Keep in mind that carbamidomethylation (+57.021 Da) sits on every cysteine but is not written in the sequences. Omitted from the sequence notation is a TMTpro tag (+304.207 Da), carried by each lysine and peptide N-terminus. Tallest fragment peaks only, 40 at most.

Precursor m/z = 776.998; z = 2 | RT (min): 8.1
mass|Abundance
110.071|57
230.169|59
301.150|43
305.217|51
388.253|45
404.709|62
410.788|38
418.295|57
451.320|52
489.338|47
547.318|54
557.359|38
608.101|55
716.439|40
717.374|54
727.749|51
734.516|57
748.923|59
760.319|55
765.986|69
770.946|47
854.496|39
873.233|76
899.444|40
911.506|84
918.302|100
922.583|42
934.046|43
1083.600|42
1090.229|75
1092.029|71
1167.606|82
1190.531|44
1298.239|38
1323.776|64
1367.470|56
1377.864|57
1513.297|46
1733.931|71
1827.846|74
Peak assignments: y1 at 451.32, y4 at 734.52, y6 at 922.58, b1 at 418.30, b2 at 489.34, whole tag at 305.22
Possible sequences: {"IAAATSALVK": "65%"}

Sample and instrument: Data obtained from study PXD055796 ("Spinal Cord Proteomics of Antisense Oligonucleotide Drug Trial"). The sample was prepared from Homo sapiens. The sample: run type: fraction series; material: spinal cord tissue; extract: high-pH reversed-phase peptide fraction; fraction: 28. The protein sample was treated with trypsin for digestion. Acquisition details: instrument Orbitrap Astral, fragmentation HCD.